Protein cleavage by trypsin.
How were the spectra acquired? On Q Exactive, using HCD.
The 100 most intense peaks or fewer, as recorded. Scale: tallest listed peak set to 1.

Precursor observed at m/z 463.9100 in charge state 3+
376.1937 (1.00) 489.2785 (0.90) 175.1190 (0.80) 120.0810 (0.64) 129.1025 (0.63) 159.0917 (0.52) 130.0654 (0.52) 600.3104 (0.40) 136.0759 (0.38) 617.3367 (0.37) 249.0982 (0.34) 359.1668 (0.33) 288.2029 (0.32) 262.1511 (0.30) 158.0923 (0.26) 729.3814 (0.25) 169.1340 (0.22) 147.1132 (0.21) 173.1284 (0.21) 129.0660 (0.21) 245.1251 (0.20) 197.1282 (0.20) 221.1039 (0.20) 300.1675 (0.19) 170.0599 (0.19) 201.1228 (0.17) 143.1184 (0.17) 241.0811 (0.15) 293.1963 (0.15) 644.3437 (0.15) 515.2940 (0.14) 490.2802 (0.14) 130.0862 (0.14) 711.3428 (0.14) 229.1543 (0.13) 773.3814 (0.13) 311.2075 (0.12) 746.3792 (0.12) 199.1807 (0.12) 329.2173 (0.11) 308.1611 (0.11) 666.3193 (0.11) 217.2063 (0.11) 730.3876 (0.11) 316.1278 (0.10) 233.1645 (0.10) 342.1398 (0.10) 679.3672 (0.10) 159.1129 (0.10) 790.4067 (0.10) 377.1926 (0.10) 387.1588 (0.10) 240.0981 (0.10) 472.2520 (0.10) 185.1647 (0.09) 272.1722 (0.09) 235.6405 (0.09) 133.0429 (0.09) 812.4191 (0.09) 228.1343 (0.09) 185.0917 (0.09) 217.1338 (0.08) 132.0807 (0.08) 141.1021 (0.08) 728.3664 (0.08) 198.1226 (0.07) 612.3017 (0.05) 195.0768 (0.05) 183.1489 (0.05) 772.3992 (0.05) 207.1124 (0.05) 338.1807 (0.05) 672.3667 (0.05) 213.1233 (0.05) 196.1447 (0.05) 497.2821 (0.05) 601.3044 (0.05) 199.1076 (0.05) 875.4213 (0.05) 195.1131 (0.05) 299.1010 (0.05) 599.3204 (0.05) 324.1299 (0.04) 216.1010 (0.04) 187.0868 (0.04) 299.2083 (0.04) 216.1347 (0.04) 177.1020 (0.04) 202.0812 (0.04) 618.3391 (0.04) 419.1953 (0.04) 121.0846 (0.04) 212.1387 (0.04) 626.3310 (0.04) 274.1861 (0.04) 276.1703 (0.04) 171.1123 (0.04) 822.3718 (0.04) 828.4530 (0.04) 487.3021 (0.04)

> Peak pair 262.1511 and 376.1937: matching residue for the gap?
The gap equals 114.0426 and corresponds to asparagine (N), which has a residue mass of 114.0429.

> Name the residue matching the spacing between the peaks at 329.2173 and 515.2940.
The interval measures 186.0767 and matches tryptophan (W), residue mass 186.0793.

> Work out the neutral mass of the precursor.
1388.708 Da = 3 × (m/z − 1.00728).

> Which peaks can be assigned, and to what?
[(175.1190, "y1"), (262.1511, "y2"), (376.1937, "y3"), (489.2785, "y4"), (617.3367, "y5"), (746.3792, "y6"), (875.4213, "y7"), (216.1347, "b2"), (329.2173, "b3"), (515.2940, "b4"), (644.3437, "b5"), (773.3814, "b6"), (158.0923, "y1-17"), (245.1251, "y2-17"), (359.1668, "y3-17"), (472.2520, "y4-17"), (599.3204, "y5-18"), (600.3104, "y5-17"), (300.1675, "y5-18^2"), (728.3664, "y6-18"), (198.1226, "b2-18"), (199.1076, "b2-17"), (311.2075, "b3-18"), (497.2821, "b4-18"), (626.3310, "b5-18"), (487.3021, "a4"), (173.1284, "SI-28 internal"), (201.1228, "SI internal"), (202.0812, "NS internal"), (228.1343, "IN internal"), (316.1278, "WE internal"), (159.0917, "immonium W"), (490.2802, "y4 isotope"), (618.3391, "y5 isotope")]

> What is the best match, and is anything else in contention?
KSIWEEQINSR
Est. probability: 0.99
Runners-up: none

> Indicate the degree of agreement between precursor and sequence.
Theory gives m/z 463.9089; the error is then +2.4 ppm.

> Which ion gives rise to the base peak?
m/z 376.1937 corresponds to y3, i.e. the last 3 residues (NSR), charge 1+.

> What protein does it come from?
DnaJ homolog subfamily C member 10 (Dnajc10, Q9DC23), residues 756 to 766.